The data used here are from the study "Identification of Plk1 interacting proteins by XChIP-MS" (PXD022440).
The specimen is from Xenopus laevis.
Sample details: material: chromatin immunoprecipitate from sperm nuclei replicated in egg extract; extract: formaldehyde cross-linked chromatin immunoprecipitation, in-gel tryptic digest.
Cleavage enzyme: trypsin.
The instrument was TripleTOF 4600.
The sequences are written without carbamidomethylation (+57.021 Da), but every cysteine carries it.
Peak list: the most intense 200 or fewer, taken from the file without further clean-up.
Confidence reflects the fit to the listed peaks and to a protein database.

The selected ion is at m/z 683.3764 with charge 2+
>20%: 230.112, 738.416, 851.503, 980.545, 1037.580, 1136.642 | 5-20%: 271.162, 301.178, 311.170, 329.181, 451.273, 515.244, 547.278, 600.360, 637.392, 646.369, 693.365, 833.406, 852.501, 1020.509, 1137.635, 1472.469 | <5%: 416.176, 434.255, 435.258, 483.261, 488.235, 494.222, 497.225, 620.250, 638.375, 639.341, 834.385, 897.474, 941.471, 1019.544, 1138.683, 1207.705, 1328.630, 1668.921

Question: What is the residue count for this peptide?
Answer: 13 residues in total.

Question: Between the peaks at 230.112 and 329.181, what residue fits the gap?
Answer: With a residue mass of 99.068, valine (V) matches the gap of 99.069.

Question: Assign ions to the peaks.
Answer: 230.11 = b3 | 311.17 = b4-H2O | 329.18 = b4 | 451.27 = y3 | 515.24 = b6 | 738.42 = y6 | 851.50 = y7 | 852.50 = y7 iso1 | 897.47 = b10-H2O | 980.55 = y8 | 1019.54 = y9-H2O | 1037.58 = y9 | 1136.64 = y10

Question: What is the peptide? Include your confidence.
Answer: TGAVGEITSVYLR
Confidence: confident
Competing matches: none found

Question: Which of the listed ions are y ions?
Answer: y3, y6, y7, y8, y9 and y10.